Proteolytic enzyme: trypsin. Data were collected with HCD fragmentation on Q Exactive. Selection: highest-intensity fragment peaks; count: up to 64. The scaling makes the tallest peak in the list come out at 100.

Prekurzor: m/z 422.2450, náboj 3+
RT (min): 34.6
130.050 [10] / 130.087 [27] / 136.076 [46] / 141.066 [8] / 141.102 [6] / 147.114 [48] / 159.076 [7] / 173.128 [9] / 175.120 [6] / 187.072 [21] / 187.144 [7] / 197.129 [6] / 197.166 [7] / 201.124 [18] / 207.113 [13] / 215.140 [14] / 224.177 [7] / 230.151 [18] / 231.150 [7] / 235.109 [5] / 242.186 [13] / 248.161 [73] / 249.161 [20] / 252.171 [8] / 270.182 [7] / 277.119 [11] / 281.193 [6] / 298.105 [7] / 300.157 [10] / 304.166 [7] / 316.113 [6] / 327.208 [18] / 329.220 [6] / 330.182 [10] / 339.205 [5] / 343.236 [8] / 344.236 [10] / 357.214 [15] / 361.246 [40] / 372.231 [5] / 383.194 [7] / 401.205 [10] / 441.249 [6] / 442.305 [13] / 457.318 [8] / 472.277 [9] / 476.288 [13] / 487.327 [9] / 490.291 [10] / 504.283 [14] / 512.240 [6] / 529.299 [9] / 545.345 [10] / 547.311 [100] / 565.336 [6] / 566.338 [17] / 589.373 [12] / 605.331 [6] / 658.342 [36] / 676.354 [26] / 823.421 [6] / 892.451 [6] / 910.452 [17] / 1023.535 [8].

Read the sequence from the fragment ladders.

Precursor m/z 422.2450, charge 3+, neutral mass 1263.713 Da.

From the C-terminus, the y series, with water plus one proton (19.018) as its origin:
y1 147.114: +128.096 = K
y2 248.161: +101.047 = T
y3 361.246: +113.085 = L/I
y4 490.291: +129.045 = E
y5 547.311: +57.020 = G
y6 676.354: +129.043 = E
y7 823.421: +147.067 = F
y8 910.452: +87.031 = S
y9 1023.535: +113.083 = L/I
Beyond the last y ion, up to the whole peptide (MH+): 241.19 = possibly K + L/I (order not shown)

Series: b; read from: N-terminus; start: a proton (1.007):
b2 242.186: +241.179 = possibly K + L/I (order not shown)
b4 442.305: +200.119 = possibly L/I + S, or T + V (order not shown)
b5 589.373: +147.068 = F

Result: <gap 241.179>LSFEGELTK, incomplete where a mass is shown. Any L could be I.

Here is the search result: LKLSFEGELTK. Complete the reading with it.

LK accounts for the 241.179 gap (calc. 241.179).
Calculated mass 1263.707 Da; observed 1263.713 Da.

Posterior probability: 99%
What each peak is: 130.087 is y1-NH3, 147.114 is y1, 159.076 is int EG-CO, 173.128 is int LS-CO, 187.072 is int EG, 187.144 is int LT-CO, 197.129 is int LT-H2O, 201.124 is int LS, 207.113 is int SF-CO, 215.140 is int LT, 224.177 is b2-H2O, 230.151 is y2-H2O, 235.109 is int SF, 242.186 is b2, 248.161 is y2, 277.119 is int FE, 298.105 is int EGE-H2O, 300.157 is int GEL, 316.113 is int EGE, 329.220 is int KLS, 343.236 is y3-H2O, 361.246 is y3, 401.205 is int GELT, 442.305 is b4, 472.277 is y4-H2O, 476.288 is int KLSF, 490.291 is y4, 529.299 is y5-H2O, 547.311 is y5, 589.373 is b5, 658.342 is y6-H2O, 676.354 is y6, 823.421 is y7, 892.451 is y8-H2O, 910.452 is y8, 1023.535 is y9